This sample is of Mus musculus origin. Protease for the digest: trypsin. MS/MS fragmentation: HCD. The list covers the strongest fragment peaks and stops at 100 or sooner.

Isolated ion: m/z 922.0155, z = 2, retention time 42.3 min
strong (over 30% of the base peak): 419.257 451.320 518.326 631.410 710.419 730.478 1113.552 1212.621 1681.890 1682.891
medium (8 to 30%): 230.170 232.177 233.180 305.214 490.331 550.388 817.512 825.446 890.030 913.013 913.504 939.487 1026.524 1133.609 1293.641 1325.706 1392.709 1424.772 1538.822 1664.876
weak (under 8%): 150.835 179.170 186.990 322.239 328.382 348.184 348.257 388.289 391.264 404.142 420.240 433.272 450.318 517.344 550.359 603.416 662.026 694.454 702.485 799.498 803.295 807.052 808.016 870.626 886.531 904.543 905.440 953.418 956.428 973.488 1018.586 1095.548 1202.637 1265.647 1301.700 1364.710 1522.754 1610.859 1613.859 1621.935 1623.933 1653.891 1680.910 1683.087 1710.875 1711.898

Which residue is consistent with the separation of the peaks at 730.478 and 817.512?
That is a gap of 87.034, so it matches serine (S) (residue mass 87.032).

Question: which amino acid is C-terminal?
K, lysine.

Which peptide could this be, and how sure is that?
(tmtpro)-NVLVSSNDC(cam)VK(tmtpro) [99%]

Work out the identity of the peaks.
451.320 y1, 550.388 y2, 710.419 y3, 825.446 y4, 939.487 y5, 1026.524 y6, 1113.552 y7, 1212.621 y8, 1325.706 y9, 1424.772 y10, 419.257 b1, 518.326 b2, 631.410 b3, 730.478 b4, 817.512 b5, 904.543 b6, 1018.586 b7, 1133.609 b8, 1293.641 b9, 1392.709 b10, 1095.548 y7-H2O, 799.498 b5-H2O, 886.531 b6-H2O, 391.264 a1, 490.331 a2, 603.416 a3, 702.485 a4, 1265.647 a9, 1364.710 a10, 913.013 parent-H2O++, 913.504 parent-NH3++, 404.142 int. SSND, 305.214 whole tag